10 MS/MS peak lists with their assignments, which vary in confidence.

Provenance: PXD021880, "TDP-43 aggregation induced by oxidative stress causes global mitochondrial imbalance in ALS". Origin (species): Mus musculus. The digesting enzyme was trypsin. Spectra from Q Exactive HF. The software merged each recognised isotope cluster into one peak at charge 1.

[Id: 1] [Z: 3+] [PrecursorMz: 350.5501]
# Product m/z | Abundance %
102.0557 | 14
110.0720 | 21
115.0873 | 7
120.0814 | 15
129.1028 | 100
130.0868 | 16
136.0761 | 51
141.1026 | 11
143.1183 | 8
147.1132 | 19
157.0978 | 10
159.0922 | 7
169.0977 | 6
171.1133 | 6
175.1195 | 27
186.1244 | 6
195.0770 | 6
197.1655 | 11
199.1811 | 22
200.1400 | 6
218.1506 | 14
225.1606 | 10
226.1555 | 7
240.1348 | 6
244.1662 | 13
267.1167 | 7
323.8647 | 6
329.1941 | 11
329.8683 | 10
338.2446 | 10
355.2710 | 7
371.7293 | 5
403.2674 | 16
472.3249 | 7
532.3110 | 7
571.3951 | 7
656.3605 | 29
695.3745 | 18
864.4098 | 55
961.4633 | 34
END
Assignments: 147.1132 = y(1) +K | 218.1506 = y(2) +A | 403.2674 = y(3) +K(cam) | 532.3110 = y(4) +E | 695.3745 = y(5) +Y | 355.2710 = b(3) +KLI | 129.1028 = y(1)-H2O | 130.0868 = y(1)-NH3 | 200.1400 = y(2)-H2O | 225.1606 = b(2)-NH3 | 338.2446 = b(3)-NH3 | 102.0557 = immonium E | 136.0761 = immonium Y
Sequence: KLIYEK(cam)AK
ID confidence: fairly high
Other candidates: none in contention

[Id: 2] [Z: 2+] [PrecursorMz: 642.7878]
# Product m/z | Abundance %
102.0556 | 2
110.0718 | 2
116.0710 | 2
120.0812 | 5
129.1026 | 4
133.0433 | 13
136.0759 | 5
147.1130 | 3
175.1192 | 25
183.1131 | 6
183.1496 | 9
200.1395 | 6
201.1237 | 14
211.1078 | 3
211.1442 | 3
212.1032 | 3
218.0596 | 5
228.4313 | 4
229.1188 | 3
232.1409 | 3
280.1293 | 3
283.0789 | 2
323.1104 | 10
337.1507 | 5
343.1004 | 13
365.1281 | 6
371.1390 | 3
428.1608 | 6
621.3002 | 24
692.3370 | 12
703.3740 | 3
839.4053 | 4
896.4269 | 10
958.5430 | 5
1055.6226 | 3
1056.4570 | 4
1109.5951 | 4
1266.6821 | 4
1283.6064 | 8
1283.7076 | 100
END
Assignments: 175.1192 = y(1) +R | 621.3002 = y(4) +PYE(cam) | 692.3370 = y(5) +A | 839.4053 = y(6) +F | 896.4269 = y(7) +G | 1056.4570 = y(8) +C(cam) | 229.1188 = b(2) +EV | 211.1078 = b(2)-H2O | 371.1390 = b(3)-H2O | 428.1608 = b(4)-H2O | 102.0556 = a(1) | 201.1237 = a(2) | 365.1281 = internal C(cam)GF | 120.0812 = immonium F | 133.0433 = immonium C(cam) | 136.0759 = immonium Y
Sequence: EVC(cam)GFAPYE(cam)R
ID confidence: medium
Other candidates: none in contention

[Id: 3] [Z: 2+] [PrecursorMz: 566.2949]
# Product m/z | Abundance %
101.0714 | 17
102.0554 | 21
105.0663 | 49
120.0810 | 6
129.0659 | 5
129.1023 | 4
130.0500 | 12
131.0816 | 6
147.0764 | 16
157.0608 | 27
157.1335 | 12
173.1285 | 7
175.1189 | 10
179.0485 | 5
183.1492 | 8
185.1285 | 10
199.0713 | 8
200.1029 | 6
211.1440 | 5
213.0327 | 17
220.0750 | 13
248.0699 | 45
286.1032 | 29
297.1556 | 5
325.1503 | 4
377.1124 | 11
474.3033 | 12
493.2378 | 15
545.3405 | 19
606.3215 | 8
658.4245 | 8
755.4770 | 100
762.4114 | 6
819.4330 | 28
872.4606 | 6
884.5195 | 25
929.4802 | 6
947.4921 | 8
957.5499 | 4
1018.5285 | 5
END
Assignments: 175.1189 = y(1) +R | 474.3033 = y(4) +SVL | 545.3405 = y(5) +A | 658.4245 = y(6) +L | 755.4770 = y(7) +P | 884.5195 = y(8) +E | 248.0699 = b(2) +SC(cam) | 377.1124 = b(3) +E | 220.0750 = a(2) | 157.1335 = internal LA-CO | 183.1492 = internal PL-CO | 185.1285 = internal LA | 211.1440 = internal PL | 102.0554 = immonium E
Sequence: SC(cam)EPLASVLR
ID confidence: high
Other candidates: none in contention

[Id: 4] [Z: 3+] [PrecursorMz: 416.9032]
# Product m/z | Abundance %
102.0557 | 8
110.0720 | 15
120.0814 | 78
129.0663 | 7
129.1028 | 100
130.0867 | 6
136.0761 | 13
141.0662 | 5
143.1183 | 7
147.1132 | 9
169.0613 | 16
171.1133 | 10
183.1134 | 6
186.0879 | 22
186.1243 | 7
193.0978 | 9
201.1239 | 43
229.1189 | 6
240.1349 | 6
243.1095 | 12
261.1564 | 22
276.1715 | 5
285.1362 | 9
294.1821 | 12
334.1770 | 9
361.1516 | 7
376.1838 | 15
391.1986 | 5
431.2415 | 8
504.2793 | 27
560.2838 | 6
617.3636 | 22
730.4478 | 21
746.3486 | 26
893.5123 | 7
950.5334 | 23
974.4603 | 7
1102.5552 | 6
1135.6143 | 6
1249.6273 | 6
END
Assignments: 147.1132 = y(1) +K | 376.1838 = y(3) +D(cam)G | 504.2793 = y(4) +K | 617.3636 = y(5) +I | 730.4478 = y(6) +L | 893.5123 = y(7) +Y | 950.5334 = y(8) +G | 1135.6143 = y(10) +GQ | 171.1133 = b(2) +IG | 129.1028 = y(1)-H2O | 130.0867 = y(1)-NH3 | 186.1243 = y(2)-H2O | 143.1183 = a(2) | 243.1095 = internal GQG | 334.1770 = internal GYL | 136.0761 = immonium Y
Sequence: IGQGYLIKD(cam)GK
ID confidence: low
Other candidates: none in contention

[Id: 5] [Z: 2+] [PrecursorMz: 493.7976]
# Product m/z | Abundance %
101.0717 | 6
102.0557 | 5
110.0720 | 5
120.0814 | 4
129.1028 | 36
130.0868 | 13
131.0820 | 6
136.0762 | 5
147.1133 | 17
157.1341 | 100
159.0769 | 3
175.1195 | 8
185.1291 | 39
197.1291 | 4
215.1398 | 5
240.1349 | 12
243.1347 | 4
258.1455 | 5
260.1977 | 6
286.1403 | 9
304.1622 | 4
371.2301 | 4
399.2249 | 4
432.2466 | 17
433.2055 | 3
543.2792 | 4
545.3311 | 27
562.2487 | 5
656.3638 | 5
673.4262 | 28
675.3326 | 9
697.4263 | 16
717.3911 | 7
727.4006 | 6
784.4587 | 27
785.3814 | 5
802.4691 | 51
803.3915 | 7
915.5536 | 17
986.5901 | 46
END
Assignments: 147.1133 = y(1) +K | 260.1977 = y(2) +L | 432.2466 = y(3) +D(cam) | 545.3311 = y(4) +I | 673.4262 = y(5) +K | 802.4691 = y(6) +E | 915.5536 = y(7) +L | 185.1291 = b(2) +AL | 727.4006 = b(6) | 129.1028 = y(1)-H2O | 130.0868 = y(1)-NH3 | 784.4587 = y(6)-H2O | 157.1341 = a(2) | 986.5901 = precursor | 215.1398 = internal LE-CO | 240.1349 = internal EK-H2O | 243.1347 = internal LE | 258.1455 = internal EK | 286.1403 = internal ID(cam) | 371.2301 = internal LEK | 399.2249 = internal ID(cam)L | 543.2792 = internal EKID(cam) | 102.0557 = immonium E
Sequence: ALEKID(cam)LK
ID confidence: fairly high
Other candidates: none in contention

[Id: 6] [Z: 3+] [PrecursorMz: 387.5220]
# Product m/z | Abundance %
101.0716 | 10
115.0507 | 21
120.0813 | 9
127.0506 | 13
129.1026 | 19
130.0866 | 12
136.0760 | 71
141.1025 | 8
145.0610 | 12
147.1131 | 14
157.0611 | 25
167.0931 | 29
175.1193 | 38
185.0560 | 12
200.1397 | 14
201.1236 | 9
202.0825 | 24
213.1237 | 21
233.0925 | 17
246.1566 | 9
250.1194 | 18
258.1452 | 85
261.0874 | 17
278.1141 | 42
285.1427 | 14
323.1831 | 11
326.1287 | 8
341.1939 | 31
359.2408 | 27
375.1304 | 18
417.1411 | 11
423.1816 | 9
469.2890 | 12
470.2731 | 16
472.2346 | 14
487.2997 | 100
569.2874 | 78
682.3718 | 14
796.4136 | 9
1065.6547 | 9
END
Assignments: 147.1131 = y(1) +K | 341.1939 = y(2) +H(cam) | 472.2346 = y(3) +M | 569.2874 = y(4) +P | 682.3718 = y(5) +L | 796.4136 = y(6) +N | 202.0825 = b(2) +SN | 129.1026 = y(1)-H2O | 130.0866 = y(1)-NH3 | 323.1831 = y(2)-H2O | 185.0560 = b(2)-NH3 | 423.1816 = internal PMH(cam) | 136.0760 = immonium Y
Sequence: SNYNLPMH(cam)K
ID confidence: medium
Other candidates: none in contention

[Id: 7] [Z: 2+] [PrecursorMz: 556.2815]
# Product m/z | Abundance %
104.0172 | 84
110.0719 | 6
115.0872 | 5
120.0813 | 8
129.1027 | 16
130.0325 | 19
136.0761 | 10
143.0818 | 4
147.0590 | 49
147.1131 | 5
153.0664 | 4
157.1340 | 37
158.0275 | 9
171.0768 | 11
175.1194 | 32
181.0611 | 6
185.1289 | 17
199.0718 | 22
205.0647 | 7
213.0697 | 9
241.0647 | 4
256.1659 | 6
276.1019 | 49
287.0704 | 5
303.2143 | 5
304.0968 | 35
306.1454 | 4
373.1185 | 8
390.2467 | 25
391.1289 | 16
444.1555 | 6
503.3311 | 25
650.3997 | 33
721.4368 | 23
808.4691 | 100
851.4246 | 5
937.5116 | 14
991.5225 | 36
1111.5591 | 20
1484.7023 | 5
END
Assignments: 175.1194 = y(1) +R | 303.2143 = y(2) +K | 390.2467 = y(3) +S | 503.3311 = y(4) +L | 650.3997 = y(5) +F | 721.4368 = y(6) +A | 808.4691 = y(7) +S | 937.5116 = y(8) +E | 304.0968 = b(2) +C(pam)E | 391.1289 = b(3) +S | 373.1185 = b(3)-H2O | 444.1555 = b(4)-H2O | 147.0590 = a(1) | 276.1019 = a(2) | 1111.5591 = precursor | 306.1454 = internal SAF | 120.0813 = immonium F
Sequence: C(pam)ESAFLSKR
ID confidence: fairly high
Other candidates: none in contention

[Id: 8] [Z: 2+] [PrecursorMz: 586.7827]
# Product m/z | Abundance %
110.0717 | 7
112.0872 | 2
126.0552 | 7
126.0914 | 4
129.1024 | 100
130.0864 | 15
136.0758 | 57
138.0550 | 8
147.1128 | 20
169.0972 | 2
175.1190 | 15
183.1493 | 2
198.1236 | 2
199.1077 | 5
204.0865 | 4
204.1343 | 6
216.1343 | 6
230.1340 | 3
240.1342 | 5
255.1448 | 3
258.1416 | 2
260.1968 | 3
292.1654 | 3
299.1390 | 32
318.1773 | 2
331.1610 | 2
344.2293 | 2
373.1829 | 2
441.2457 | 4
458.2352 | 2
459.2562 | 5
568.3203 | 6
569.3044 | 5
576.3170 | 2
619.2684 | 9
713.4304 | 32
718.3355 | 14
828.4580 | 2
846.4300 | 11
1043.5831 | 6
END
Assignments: 147.1128 = y(1) +K | 204.1343 = y(2) +G | 318.1773 = y(3) +N | 619.2684 = y(5) +DE(cam) | 718.3355 = y(6) +V | 846.4300 = y(7) +K | 129.1024 = y(1)-H2O | 130.0864 = y(1)-NH3 | 299.1390 = a(2) | 136.0758 = immonium Y
Sequence: YYKVDE(cam)NGK
ID confidence: low
Other candidates: YYKVD(cam)ENGK, very low

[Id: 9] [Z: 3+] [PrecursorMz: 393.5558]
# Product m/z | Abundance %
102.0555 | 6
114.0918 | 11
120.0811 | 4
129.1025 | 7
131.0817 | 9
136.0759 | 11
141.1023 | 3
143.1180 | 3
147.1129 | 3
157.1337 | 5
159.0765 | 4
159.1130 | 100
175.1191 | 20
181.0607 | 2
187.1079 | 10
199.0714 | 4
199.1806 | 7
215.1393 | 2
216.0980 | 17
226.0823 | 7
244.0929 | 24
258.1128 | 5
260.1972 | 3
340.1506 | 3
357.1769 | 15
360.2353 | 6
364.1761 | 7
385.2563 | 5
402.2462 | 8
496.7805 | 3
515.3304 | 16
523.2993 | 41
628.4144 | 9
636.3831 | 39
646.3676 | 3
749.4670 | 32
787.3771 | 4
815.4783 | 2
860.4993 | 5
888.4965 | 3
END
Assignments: 175.1191 = y(1) +R | 360.2353 = y(2) +K(cam) | 523.2993 = y(3) +Y | 636.3831 = y(4) +I | 749.4670 = y(5) +L | 496.7805 = y(7)^2+ +NE | 187.1079 = b(2) +SV | 860.4993 = y(6)-H2O | 159.1130 = a(2) | 216.0980 = internal NE-CO | 226.0823 = internal NE-H2O | 244.0929 = internal NE | 357.1769 = internal NEL | 102.0555 = immonium E | 136.0759 = immonium Y
Sequence: SVNELIYK(cam)R
ID confidence: fairly high
Other candidates: none in contention

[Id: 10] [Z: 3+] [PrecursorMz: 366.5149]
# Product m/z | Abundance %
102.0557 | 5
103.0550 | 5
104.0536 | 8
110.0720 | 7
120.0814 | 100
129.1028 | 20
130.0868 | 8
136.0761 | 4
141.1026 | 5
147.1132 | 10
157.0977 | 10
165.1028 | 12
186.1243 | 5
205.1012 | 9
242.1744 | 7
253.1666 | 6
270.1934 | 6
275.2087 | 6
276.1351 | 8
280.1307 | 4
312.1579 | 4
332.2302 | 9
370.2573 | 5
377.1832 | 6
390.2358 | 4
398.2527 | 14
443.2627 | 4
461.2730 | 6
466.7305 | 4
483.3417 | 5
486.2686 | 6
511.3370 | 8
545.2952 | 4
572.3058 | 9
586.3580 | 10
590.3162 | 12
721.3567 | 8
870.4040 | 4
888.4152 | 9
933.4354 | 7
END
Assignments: 147.1132 = y(1) +K | 275.2087 = y(2) +K | 461.2730 = y(3) +E(cam) | 590.3162 = y(4) +E | 721.3567 = y(5) +M | 276.1351 = b(2) +FQ | 377.1832 = b(3) +T | 129.1028 = y(1)-H2O | 130.0868 = y(1)-NH3 | 443.2627 = y(3)-H2O | 572.3058 = y(4)-H2O | 933.4354 = y(7)-NH3 | 466.7305 = y(7)-H2O^2+ | 102.0557 = immonium E | 104.0536 = immonium M | 120.0814 = immonium F
Sequence: FQTMEE(cam)KK
ID confidence: low
Other candidates: FQTMEEK(cam)K, very low